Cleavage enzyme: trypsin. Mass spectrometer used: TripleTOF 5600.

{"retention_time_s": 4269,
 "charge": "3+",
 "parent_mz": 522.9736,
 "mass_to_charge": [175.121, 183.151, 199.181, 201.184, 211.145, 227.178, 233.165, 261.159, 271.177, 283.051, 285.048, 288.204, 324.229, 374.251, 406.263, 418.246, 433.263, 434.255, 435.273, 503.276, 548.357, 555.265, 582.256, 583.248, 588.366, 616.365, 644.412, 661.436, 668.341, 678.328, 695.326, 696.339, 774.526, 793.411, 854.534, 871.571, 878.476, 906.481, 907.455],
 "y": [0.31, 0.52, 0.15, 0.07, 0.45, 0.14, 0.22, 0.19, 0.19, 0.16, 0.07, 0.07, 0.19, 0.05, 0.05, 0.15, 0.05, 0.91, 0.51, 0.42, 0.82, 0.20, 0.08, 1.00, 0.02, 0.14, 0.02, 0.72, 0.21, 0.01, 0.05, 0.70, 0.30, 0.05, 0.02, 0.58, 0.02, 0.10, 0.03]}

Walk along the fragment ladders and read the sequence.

Precursor m/z 522.9736 at 3+ works out to 1565.899 Da neutral mass.

The y series goes from the C-terminus, and its starting value is water plus a proton (19.018):
y1 175.121: +156.103 = R
y2 288.204: +113.083 = L/I
y3 435.273: +147.069 = F
y4 548.357: +113.084 = L/I
y5 661.436: +113.079 = L/I
y6 774.526: +113.090 = L/I
y7 871.571: +97.045 = P
From the last y ion up to MH+: 695.34 = residues left unassigned

The b series goes from the N-terminus, and its starting value is a proton (1.007):
b1 434.255: +433.248 = E with the terminal +304.21
b2 583.248: +148.993 = C(+45.99)
b3 696.339: +113.091 = L/I
b5 906.481: +210.142 = a gap consistent with L/I + P

[iTRAQ8plex]-EC[Methylthio]LPLIIFLR is the matched peptide, and its calculated mass is 1565.898 Da. The mass differences alone cannot distinguish L from I.

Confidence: confident
Ions assigned: 175.121 = y1, 183.151 = int. LP-CO, 199.181 = int. LI-CO, 211.145 = int. LP, 227.178 = int. LI, 233.165 = int. IF-CO, 261.159 = int. IF, 271.177 = y2-NH3, 288.204 = y2, 324.229 = int. LPL, 406.263 = a1, 418.246 = y3-NH3, 434.255 = b1, 435.273 = y3, 548.357 = y4, 555.265 = a2, 583.248 = b2, 644.412 = y5-NH3, 661.436 = y5, 668.341 = a3, 678.328 = b3-H2O, 696.339 = b3, 774.526 = y6, 854.534 = y7-NH3, 871.571 = y7, 878.476 = a5, 906.481 = b5